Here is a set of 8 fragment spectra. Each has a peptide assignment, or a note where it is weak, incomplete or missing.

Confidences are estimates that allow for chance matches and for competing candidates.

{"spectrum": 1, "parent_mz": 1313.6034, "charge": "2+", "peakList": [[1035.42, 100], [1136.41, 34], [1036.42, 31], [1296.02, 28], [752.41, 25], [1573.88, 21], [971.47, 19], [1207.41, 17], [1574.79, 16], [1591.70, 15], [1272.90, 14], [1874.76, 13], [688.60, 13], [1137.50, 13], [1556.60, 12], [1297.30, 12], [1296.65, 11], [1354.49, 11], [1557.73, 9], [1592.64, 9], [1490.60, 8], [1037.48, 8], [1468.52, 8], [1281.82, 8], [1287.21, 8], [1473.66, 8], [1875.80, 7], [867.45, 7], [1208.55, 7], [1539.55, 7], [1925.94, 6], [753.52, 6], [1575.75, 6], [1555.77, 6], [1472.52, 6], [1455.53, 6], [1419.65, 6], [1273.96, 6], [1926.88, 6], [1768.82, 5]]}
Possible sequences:
1) ISVQDASGTNNANFATPADGTSGQM[+15.9949]R | probable, 90%
Identified fragments: 752.41 is y7, 867.45 is y8, 1035.42 is y10, 1136.41 is y11, 1207.41 is y12, 1354.49 is y13, 1468.52 is y14, 1539.55 is y15, 1925.94 is y19, 1419.65 is b14, 1490.60 is b15, 1591.70 is b16, 1874.76 is b19, 1472.52 is b15-H2O, 1473.66 is b15-NH3, 753.52 is y7 M+1, 1036.42 is y10 M+1, 1137.50 is y11 M+1, 1208.55 is y12 M+1, 1592.64 is b16 M+1, 1875.80 is b19 M+1, 1926.88 is y19 M+1

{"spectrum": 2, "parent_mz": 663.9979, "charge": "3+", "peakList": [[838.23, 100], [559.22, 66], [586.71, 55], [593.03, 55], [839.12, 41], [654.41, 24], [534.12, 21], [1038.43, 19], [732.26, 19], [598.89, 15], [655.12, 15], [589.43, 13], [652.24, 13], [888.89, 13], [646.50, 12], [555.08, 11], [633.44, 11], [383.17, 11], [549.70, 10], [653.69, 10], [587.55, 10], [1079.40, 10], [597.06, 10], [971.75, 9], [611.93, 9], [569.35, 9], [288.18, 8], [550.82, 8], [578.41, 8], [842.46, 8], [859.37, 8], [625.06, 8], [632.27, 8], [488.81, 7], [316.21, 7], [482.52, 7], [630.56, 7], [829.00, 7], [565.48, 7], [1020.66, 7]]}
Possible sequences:
1) DVTPDGRLPDAAQGGDHLR | probable, 95%
Identified fragments: 288.18 is y2, 597.06 is y5, 654.41 is y6, 732.26 is y14 2+, 838.23 is y16 2+, 559.22 is y16 3+, 888.89 is y17 2+, 593.03 is y17 3+, 316.21 is b3, 534.12 is b10 2+, 829.00 is y16-H2O 2+

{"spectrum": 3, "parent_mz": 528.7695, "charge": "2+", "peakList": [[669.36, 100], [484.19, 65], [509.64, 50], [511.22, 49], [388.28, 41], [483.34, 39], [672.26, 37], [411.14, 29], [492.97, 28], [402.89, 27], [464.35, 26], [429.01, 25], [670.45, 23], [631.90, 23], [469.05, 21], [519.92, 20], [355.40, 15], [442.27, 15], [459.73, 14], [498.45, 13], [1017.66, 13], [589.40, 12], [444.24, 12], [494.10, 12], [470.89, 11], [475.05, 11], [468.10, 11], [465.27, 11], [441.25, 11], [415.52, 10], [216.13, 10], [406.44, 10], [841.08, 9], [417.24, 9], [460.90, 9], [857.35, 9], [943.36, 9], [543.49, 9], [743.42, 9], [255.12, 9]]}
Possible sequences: no confident match

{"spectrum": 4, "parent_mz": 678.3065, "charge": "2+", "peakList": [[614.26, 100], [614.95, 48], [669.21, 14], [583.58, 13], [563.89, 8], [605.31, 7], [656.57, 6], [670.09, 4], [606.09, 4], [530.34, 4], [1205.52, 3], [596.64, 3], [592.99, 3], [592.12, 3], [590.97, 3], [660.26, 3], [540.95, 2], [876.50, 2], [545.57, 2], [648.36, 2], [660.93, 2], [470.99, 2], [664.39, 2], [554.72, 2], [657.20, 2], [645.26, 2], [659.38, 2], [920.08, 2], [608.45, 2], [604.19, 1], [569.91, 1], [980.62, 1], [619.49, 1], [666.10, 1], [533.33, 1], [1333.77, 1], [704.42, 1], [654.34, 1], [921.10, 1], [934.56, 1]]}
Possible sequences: no reliable match

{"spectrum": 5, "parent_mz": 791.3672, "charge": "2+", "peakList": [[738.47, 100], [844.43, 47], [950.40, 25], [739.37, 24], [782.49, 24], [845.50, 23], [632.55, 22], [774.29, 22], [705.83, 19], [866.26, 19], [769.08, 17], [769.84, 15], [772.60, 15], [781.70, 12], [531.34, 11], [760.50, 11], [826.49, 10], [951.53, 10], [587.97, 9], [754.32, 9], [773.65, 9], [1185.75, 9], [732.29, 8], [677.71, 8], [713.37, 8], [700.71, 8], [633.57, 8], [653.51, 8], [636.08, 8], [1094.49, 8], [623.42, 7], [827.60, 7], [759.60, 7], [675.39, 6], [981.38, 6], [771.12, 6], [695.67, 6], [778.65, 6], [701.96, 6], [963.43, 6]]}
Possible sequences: not identified

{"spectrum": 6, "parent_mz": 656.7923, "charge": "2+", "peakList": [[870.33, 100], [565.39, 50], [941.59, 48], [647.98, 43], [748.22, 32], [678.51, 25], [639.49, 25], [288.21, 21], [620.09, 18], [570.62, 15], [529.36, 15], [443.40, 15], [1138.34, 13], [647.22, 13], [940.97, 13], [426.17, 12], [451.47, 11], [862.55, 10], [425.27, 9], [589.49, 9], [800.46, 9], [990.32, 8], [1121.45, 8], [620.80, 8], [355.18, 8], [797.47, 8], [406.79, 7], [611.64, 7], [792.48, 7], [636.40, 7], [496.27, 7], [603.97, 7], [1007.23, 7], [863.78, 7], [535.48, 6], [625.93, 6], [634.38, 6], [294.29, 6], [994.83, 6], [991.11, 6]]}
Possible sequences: no confident match

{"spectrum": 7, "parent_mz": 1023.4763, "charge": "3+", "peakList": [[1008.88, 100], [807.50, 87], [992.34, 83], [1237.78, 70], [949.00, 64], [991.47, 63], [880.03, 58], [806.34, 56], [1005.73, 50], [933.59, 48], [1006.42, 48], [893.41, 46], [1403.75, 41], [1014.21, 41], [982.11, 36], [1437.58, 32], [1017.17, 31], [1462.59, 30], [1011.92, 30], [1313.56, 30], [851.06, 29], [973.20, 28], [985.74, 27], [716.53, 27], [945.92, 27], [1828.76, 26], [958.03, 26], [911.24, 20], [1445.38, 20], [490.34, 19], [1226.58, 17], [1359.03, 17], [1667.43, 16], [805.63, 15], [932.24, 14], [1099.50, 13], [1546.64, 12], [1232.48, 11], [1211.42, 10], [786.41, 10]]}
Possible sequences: no confident match

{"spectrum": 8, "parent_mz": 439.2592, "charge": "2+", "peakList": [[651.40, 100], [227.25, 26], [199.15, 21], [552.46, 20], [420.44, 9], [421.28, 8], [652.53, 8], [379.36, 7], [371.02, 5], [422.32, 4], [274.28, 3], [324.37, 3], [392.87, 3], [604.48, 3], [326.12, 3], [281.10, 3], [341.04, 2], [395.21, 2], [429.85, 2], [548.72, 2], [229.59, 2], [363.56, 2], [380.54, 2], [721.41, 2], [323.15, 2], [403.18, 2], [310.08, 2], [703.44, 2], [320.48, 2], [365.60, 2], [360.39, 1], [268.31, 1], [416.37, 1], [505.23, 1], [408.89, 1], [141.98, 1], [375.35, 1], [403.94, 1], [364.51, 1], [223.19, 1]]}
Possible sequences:
1) LLVDYVR | possible, 50%
Identified fragments: 274.28 is y2, 552.46 is y4, 651.40 is y5, 227.25 is b2, 604.48 is b5, 420.44 is y3-NH3, 199.15 is a2, 652.53 is y5 M+1

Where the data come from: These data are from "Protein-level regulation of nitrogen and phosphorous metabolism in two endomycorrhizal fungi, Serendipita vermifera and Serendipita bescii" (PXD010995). The specimen is from Serendipita vermifera MAFF 305830. The digesting enzyme was trypsin. Fragment m/z values are accurate only to about 0.5.